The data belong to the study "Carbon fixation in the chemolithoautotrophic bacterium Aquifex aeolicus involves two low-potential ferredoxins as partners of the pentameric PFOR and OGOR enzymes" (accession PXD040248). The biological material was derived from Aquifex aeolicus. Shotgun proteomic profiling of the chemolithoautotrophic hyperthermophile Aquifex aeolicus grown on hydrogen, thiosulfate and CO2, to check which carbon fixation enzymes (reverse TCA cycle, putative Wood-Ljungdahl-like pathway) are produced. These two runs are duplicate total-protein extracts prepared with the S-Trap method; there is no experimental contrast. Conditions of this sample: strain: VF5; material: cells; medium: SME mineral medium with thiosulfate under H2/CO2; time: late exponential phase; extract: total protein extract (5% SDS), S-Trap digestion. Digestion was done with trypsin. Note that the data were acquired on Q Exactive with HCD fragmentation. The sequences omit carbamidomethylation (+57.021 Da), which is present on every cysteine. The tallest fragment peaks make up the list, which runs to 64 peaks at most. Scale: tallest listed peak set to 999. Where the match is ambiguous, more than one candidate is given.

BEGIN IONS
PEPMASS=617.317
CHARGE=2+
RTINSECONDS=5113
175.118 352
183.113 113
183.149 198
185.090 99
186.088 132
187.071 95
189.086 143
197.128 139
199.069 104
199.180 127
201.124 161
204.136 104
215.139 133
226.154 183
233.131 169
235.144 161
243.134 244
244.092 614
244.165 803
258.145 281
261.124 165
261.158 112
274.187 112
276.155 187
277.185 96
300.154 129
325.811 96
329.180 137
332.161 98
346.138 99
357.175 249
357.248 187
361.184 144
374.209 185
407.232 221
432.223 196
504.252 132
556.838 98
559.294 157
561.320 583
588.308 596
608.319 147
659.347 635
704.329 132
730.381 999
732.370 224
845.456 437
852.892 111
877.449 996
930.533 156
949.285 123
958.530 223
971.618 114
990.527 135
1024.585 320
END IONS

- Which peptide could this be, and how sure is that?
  {"GGELFAAGVAGER": "99%"}

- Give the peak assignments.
  175.118: y1; 244.092: b3; 300.154: internal GEL; 329.180: a4; 357.175: b4; 361.184: y3; 432.223: y4; 504.252: b5; 588.308: y6; 608.319: precursor-H2O^2; 659.347: y7; 730.381: y8; 877.449: y9; 990.527: y10

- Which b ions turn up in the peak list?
  b3, b4 and b5.

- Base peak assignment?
  The peak at m/z 730.381 comes from y8, that is, the last 8 residues (AAGVAGER), charge 1+.

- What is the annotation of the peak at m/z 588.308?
  The signal at m/z 588.308 is annotated y6: the last 6 residues (GVAGER), charge 1+.